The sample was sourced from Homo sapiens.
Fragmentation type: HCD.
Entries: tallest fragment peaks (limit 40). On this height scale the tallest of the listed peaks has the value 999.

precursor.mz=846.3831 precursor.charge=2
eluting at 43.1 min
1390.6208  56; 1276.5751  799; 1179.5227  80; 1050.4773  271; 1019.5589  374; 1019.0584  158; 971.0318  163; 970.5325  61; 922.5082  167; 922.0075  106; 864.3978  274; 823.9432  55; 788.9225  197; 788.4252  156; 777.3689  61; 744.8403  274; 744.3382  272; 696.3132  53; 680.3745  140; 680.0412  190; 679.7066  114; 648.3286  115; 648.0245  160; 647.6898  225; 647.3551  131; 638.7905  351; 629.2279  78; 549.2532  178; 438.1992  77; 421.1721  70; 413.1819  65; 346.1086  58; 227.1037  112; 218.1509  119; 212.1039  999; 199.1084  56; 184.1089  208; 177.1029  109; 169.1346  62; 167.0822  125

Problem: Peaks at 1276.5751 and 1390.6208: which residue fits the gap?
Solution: The match is asparagine (N): gap 114.0457, residue mass 114.0429.

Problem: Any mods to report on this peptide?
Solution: Negative.

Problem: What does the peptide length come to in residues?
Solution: 15 residues long.

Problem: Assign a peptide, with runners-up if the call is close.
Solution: {"GFPNPEWSEVSEDAK": "confident, 99%"}

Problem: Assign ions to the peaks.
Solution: 177.1029 a2, 218.1509 y2, 413.1819 int PEW, 438.1992 int PNPE, 549.2532 y5, 638.7905 y11++, 648.3286 y6, 744.3382 y13++, 744.8403 y13++ M+1, 777.3689 y7, 864.3978 y8, 1050.4773 y9, 1179.5227 y10, 1276.5751 y11, 1390.6208 y12

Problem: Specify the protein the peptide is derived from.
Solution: MAP kinase-activated protein kinase 3 (MAPKAPK3, Q16644), residues 264 to 278.

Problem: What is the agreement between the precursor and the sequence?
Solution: Since the calculated m/z is 846.3810, the error works out to +2.5 ppm.